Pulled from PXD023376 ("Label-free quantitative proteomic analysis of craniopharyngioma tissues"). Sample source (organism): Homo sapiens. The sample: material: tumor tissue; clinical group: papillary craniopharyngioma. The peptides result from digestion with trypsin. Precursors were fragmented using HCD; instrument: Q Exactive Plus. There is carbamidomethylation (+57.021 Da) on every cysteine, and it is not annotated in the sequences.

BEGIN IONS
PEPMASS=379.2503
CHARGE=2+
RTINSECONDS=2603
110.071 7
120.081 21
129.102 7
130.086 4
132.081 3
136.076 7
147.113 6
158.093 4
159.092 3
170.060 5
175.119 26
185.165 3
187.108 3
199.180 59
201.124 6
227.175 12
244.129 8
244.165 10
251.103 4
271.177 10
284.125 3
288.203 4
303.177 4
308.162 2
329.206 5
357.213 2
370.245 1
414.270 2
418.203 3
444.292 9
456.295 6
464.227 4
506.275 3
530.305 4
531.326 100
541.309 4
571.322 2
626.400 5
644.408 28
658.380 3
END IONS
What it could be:
1. ILSGVIR: very high
Modifications: none
Elemental formula: C34H64N10O9
Calculated mass: 756.4858 Da
Backbone bonds with an ion: 5 of 6
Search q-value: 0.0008
Species: Homo sapiens
Measured neutral mass: 756.486 Da
Explained peaks: 158.09 -> y1-NH3 | 175.12 -> y1 | 199.18 -> a2 | 201.12 -> int(LS) | 227.18 -> b2 | 244.13 -> int(SGV) | 271.18 -> y2-NH3 | 288.20 -> y2 | 357.21 -> int(LSGV) | 370.25 -> precursor-H2O++ | 444.29 -> y4 | 531.33 -> y5 | 626.40 -> y6-H2O | 644.41 -> y6